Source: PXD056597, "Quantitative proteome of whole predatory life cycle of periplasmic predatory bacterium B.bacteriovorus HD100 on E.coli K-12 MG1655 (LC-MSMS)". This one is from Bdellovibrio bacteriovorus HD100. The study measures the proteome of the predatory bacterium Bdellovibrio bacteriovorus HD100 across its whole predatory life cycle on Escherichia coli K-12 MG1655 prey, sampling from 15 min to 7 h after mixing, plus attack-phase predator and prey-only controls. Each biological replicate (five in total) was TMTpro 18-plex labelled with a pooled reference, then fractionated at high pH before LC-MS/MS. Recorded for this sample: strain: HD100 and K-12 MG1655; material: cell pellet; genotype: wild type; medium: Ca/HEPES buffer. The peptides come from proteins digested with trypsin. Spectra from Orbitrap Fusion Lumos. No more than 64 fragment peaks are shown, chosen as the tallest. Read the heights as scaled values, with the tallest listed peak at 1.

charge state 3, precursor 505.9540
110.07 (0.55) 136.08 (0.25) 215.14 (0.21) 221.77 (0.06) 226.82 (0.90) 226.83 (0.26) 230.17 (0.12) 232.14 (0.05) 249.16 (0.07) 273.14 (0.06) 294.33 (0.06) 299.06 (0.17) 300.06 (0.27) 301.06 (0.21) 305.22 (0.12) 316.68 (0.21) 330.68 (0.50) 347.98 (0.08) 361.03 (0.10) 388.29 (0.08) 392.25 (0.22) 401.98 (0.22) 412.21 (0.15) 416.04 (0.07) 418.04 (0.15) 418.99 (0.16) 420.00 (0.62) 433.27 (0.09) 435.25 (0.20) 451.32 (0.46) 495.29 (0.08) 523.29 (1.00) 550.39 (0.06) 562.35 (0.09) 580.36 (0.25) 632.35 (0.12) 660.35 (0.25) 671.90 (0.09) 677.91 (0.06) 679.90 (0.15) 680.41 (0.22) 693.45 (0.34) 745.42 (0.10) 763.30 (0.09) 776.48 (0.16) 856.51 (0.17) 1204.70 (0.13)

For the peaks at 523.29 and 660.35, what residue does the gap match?
The interval measures 137.06 and matches histidine (H), residue mass 137.06.

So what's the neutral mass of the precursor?
The value is 1514.840 Da, the product of (m/z − 1.00728) and 3.

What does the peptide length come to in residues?
7 residues.

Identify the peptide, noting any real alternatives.
- (tmtpro)-SMHYLEK(tmtpro) (high, 99%)

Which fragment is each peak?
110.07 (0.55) [H immonium] 136.08 (0.25) [Y immonium] 215.14 (0.21) [n/a] 221.77 (0.06) [n/a] 226.82 (0.90) [n/a] 226.83 (0.26) [n/a] 230.17 (0.12) [n/a] 232.14 (0.05) [n/a] 249.16 (0.07) [n/a] 273.14 (0.06) [n/a] 294.33 (0.06) [n/a] 299.06 (0.17) [n/a] 300.06 (0.27) [n/a] 301.06 (0.21) [n/a] 305.22 (0.12) [whole tag] 316.68 (0.21) [n/a] 330.68 (0.50) [b3++] 347.98 (0.08) [n/a] 361.03 (0.10) [n/a] 388.29 (0.08) [n/a] 392.25 (0.22) [b1] 401.98 (0.22) [n/a] 412.21 (0.15) [b4++] 416.04 (0.07) [n/a] 418.04 (0.15) [n/a] 418.99 (0.16) [n/a] 420.00 (0.62) [n/a] 433.27 (0.09) [n/a] 435.25 (0.20) [n/a] 451.32 (0.46) [y1] 495.29 (0.08) [a2] 523.29 (1.00) [b2] 550.39 (0.06) [n/a] 562.35 (0.09) [y2-H2O] 580.36 (0.25) [y2] 632.35 (0.12) [a3] 660.35 (0.25) [b3] 671.90 (0.09) [n/a] 677.91 (0.06) [n/a] 679.90 (0.15) [n/a] 680.41 (0.22) [n/a] 693.45 (0.34) [y3] 745.42 (0.10) [n/a] 763.30 (0.09) [n/a] 776.48 (0.16) [n/a] 856.51 (0.17) [y4] 1204.70 (0.13) [n/a]

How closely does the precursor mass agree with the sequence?
Taking 505.9544 as the calculated m/z, the error equals -0.7 ppm.

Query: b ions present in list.
b1, b2, b3 and b4.

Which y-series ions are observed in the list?
y1, y2, y3 and y4.

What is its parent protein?
Tetratricopeptide repeat protein (Bd0831, Q6MPL8), residues 394 to 400.